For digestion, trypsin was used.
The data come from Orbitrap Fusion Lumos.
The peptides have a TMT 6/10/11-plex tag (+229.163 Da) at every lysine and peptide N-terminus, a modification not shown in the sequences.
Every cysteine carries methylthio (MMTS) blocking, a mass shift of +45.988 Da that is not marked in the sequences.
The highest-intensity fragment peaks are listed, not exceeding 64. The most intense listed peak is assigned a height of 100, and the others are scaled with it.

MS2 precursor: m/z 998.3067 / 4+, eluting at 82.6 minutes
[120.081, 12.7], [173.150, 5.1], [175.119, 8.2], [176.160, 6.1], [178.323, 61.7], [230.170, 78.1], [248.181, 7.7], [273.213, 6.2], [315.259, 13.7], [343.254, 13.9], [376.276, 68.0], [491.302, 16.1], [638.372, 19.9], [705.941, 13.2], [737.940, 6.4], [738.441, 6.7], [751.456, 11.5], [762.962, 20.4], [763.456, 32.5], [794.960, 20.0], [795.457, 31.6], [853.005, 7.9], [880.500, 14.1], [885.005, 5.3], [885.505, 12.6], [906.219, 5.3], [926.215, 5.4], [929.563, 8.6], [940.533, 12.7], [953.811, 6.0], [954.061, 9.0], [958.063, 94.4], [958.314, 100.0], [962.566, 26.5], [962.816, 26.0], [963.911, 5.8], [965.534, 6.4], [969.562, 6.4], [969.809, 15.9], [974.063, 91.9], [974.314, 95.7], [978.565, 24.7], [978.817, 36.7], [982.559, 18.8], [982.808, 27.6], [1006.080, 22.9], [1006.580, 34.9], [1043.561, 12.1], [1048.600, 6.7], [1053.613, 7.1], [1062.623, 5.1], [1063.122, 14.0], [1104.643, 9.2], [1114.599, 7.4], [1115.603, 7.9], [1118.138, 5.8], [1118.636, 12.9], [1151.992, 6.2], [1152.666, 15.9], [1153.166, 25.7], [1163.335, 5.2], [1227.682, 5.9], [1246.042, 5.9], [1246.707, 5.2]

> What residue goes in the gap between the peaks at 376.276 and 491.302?
That is a gap of 115.026, so it matches aspartate (D) (residue mass 115.027).

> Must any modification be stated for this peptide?
Yes. Mods: oxidation on M2 and phosphorylation on T12.

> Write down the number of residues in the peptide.
It contains 26 residues.

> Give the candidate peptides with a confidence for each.
LM[+15.9949]ALSNEIKNPT[+79.9663]IPLKSELAYEIFDK (confidence 85%); else LM[+15.9949]ALS[+79.9663]NEIKNPTIPLKSELAYEIFDK (confidence 10%)
These differ only in where the modification sits.

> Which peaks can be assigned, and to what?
[(120.081, "immonium F"), (230.170, "whole tag"), (315.259, "a1"), (343.254, "b1"), (376.276, "y1"), (491.302, "y2"), (638.372, "y3"), (737.940, "b9++"), (738.441, "b9++ iso1"), (751.456, "y4"), (794.960, "b10++"), (795.457, "b10++ iso1"), (880.500, "y5"), (885.005, "b12-H3PO4++"), (940.533, "b7-CH4SO"), (1006.080, "y13++"), (1006.580, "y13++ iso1"), (1043.561, "y6"), (1053.613, "y14-H2O++"), (1062.623, "y14++"), (1114.599, "y7"), (1115.603, "y7 iso1"), (1152.666, "y16-H3PO4++"), (1153.166, "y16-H3PO4++ iso1"), (1227.682, "y8")]

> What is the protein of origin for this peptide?
Myomesin 2 (Myom2, Q14BI5), residues 1004 to 1029.

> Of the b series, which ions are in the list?
b1, b9 and b10.

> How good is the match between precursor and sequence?
The theoretical value, m/z 998.3076, yields a relative error of -0.9 ppm.

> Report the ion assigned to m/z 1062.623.
m/z 1062.623 is due to y14++, that is, the last 14 residues (IPLKSELAYEIFDK), charge 2+.